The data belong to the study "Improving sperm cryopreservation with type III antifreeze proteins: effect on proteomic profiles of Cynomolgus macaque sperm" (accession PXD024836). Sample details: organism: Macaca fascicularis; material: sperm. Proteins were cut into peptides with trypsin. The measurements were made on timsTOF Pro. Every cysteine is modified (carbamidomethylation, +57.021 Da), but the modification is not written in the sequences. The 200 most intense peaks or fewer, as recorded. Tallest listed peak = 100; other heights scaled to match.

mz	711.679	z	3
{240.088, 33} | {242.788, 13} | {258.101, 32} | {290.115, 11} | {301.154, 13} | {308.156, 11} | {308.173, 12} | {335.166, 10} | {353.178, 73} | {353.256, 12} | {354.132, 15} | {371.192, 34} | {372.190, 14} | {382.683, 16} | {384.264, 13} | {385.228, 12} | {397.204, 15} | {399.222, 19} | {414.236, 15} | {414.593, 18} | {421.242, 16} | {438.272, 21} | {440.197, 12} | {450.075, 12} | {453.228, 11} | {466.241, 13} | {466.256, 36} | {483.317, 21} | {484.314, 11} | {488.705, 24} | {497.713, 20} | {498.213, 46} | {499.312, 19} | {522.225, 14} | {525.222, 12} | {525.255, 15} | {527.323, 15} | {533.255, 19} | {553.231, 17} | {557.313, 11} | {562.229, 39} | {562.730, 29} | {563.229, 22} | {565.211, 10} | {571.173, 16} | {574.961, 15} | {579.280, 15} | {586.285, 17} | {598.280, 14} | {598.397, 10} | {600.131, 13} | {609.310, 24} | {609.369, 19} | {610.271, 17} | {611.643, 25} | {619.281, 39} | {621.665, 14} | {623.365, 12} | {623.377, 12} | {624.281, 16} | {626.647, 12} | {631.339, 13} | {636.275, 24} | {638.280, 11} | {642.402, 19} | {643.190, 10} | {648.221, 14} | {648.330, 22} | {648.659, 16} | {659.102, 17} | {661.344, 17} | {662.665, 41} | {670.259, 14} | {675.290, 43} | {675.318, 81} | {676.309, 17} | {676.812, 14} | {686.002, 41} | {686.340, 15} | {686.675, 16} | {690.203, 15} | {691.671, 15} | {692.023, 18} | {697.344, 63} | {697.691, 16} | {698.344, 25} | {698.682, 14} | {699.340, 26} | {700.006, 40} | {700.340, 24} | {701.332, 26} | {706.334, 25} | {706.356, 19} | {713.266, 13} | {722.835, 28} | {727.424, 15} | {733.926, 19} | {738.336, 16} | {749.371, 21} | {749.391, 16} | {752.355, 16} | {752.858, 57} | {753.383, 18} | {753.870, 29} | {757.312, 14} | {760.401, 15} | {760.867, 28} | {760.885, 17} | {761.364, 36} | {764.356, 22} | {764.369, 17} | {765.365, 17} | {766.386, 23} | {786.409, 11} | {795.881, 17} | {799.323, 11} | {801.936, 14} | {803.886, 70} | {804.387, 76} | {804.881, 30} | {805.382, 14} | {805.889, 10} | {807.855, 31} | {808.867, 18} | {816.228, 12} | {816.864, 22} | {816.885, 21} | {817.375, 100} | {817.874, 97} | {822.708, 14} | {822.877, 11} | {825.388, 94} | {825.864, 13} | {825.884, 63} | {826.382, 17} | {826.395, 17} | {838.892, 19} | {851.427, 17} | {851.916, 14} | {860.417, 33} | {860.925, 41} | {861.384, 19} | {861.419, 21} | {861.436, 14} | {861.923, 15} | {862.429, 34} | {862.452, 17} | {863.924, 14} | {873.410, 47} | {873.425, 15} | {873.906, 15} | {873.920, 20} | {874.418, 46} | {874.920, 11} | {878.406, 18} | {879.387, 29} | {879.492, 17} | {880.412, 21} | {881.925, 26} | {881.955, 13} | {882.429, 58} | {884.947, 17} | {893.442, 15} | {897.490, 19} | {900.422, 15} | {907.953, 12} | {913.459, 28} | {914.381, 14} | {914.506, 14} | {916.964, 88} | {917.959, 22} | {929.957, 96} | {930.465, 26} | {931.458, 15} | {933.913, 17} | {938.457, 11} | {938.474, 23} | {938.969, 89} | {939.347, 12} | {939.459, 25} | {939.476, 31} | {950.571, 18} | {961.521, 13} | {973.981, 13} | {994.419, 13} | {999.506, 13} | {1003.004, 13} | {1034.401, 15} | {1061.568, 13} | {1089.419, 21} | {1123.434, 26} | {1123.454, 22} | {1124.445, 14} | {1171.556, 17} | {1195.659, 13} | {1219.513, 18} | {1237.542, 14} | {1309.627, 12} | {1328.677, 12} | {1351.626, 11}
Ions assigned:
  522.225 y(4)
  636.275 y(5)
  764.369 y(6)
  382.683 y(6)(2+)
  879.387 y(7)
  440.197 y(7)(2+)
  994.419 y(8)
  497.713 y(8)(2+)
  1123.454 y(9)
  562.229 y(9)(2+)
  675.318 y(11)(2+)
  760.867 y(12)(2+)
  825.388 y(13)(2+)
  881.925 y(14)(2+)
  938.474 y(15)(2+)
  371.192 b(3)
  897.490 b(7)
  749.391 b(12)(2+)
  290.115 y(2)-NH3
  861.384 y(7)-H2O
  488.705 y(8)-H2O(2+)
  553.231 y(9)-H2O(2+)
  1219.513 y(10)-NH3
  610.271 y(10)-NH3(2+)
  752.355 y(12)-NH3(2+)
  816.885 y(13)-NH3(2+)
  873.425 y(14)-NH3(2+)
  929.957 y(15)-NH3(2+)
  353.178 b(3)-H2O
  466.256 b(4)-H2O
  879.492 b(7)-H2O
  562.730 y(9)(2+) iso1
  563.229 y(9)(2+) iso2
  761.364 y(12)(2+) iso1
  825.884 y(13)(2+) iso1
  826.382 y(13)(2+) iso2
  873.920 y(14)-NH3(2+) iso1
  930.465 y(15)-NH3(2+) iso1
Putative IDs:
#1 EQLIEK(carb)LIEDDKNSQCK (probable)
Formula: C88H149N25O34S | Theoretical neutral mass: 2132.0419 Da | Explained intensity: 24% | Cleavages seen: 12 of 16 | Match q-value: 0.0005 | Measured neutral mass: 2132.015 Da | Stretches of unproven order: E1-Q2, S14-K17